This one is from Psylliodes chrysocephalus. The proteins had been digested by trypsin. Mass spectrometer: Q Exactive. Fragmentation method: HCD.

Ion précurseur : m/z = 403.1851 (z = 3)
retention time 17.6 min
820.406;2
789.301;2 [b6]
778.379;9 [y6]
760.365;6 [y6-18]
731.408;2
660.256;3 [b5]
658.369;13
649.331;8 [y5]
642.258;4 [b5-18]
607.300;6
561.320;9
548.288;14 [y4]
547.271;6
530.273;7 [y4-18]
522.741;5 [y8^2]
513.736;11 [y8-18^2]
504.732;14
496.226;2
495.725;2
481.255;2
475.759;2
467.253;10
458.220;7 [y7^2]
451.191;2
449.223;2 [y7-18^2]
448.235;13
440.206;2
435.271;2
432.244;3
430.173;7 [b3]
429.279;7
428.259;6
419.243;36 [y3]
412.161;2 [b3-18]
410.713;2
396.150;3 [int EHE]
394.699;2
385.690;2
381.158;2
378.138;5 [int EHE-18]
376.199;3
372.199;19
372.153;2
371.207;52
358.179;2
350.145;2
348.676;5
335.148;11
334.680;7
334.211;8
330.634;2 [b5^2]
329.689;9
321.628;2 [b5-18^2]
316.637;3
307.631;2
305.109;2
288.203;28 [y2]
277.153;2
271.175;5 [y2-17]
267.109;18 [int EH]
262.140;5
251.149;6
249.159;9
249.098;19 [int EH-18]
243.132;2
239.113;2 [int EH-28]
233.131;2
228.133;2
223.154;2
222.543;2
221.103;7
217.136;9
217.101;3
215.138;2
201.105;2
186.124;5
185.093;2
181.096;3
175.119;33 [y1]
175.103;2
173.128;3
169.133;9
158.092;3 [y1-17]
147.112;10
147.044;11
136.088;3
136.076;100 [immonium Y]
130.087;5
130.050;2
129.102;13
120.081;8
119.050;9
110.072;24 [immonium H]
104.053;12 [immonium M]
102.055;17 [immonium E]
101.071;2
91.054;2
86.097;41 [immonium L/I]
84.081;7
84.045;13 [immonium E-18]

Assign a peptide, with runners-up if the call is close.
YEHETEMLR
Confidence: 0.99

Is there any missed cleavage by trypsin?
No missed cleavages.

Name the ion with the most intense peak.
m/z 136.076 is immonium Y: the immonium ion of tyrosine.

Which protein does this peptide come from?
Uncharacterized protein (PSYICH_LOCUS4319, A0A9P0GB91), residues 677 to 685.